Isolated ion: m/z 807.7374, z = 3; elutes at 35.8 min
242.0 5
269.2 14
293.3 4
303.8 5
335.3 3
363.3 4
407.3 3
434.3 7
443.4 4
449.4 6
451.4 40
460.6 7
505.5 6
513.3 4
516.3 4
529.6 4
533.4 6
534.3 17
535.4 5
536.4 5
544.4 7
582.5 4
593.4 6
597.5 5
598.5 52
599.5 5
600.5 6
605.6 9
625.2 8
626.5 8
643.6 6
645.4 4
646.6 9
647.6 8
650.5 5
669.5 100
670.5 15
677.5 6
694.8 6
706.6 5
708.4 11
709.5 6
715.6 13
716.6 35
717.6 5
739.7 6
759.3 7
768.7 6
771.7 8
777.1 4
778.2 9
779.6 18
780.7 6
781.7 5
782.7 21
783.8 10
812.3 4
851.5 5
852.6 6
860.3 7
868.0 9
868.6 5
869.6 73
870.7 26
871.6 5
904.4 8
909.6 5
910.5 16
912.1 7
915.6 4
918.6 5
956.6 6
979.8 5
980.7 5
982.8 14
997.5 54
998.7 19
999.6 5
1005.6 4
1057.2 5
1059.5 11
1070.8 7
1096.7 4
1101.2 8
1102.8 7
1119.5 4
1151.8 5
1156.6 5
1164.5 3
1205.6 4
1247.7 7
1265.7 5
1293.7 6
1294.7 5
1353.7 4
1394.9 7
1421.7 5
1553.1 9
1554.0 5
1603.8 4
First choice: [+304.2054]-GSSGDSDSPGNSSLSLAM[+15.9949]K[+304.2054] (confidence 0.99)
Formula: C84[13C]14H165N27[15N]2O39S; Theoretical neutral mass: 2420.1951 Da; Precursor error: -1.9 ppm; Bonds covered: 14 of 18; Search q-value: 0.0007; From protein: SH3 and PX domains 2A (Sh3pxd2a, A0ABK0LP68); Location: 636-654; Neutral mass: 2420.190 Da; Residues the ladder does not order: G1-S2, S6-D7, P9-G10
Annotated peaks: [(335.3, "y3^2"), (449.4, "b2"), (451.4, "y1"), (536.4, "b3"), (593.4, "b4"), (598.5, "y2"), (599.5, "y2+i"), (669.5, "y3"), (670.5, "y3+i"), (708.4, "b5"), (709.5, "b5+i"), (777.1, "b14^2"), (782.7, "y4"), (783.8, "y4+i"), (852.6, "y5-17"), (868.0, "b16-18^2"), (869.6, "y5"), (870.7, "y5+i"), (910.5, "b7"), (982.8, "y6"), (997.5, "b8"), (998.7, "b8+i"), (1151.8, "b10"), (1247.7, "b11-18"), (1265.7, "b11"), (1421.7, "b13-18")]

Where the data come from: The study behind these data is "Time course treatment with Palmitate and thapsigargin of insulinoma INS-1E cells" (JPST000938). Taxon: Rattus rattus. Sample details: material: INS-1E insulinoma cells; strain: INS-1E. The digestion used trypsin. Spectra were acquired by CID fragmentation; the instrument was LTQ Orbitrap Velos. Low-resolution MS/MS; allow 0.5 m/z on fragment masses.